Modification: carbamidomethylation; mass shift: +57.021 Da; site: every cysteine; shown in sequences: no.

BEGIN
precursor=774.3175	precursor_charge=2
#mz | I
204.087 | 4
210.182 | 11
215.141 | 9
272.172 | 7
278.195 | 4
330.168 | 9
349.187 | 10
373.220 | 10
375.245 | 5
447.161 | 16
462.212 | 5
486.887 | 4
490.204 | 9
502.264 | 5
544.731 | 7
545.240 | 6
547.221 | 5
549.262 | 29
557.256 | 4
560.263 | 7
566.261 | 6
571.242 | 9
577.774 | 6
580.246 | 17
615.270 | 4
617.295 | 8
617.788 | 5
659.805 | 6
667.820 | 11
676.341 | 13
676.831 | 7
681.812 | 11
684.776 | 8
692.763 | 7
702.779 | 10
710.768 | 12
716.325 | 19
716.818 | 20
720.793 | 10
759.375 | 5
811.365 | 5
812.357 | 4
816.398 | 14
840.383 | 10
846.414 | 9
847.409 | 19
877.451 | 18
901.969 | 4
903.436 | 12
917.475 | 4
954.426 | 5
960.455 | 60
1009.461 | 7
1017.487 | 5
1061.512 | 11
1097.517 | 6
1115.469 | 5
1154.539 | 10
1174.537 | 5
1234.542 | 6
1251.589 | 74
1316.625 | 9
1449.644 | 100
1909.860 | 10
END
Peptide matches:
#1 DT[+79.9663]PGHGSGWAETPR, 0.99
Modifications: phosphorylation on T2
Backbone bonds with an ion: 10 of 13
Protein: Splicing factor 3B subunit 1 (SF3B1, O75533)
Location: 302-315
Taxon: Homo sapiens
Order not shown by the fragments: D1-T2, W9-A10, P13-R14
Peaks accounted for: 1251.589 (y12), 960.455 (y9), 549.262 (y10(2+)), 816.398 (y7), 903.436 (y8), 667.820 (y13-98(2+)), 373.220 (y3), 1154.539 (y11), 490.204 (b5-98), 617.295 (y12-18(2+)), 272.172 (y2), 577.774 (y11(2+)), 1097.517 (y10), 617.788 (y12-17(2+)), 759.375 (y6), 502.264 (y4), 547.221 (b6-98)

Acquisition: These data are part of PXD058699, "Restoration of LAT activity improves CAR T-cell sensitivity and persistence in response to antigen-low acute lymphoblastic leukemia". The analysed material came from Homo sapiens. enzyme=trypsin. Spectra were acquired on Q Exactive HF-X. The software merged each recognised isotope cluster into one peak at charge 1.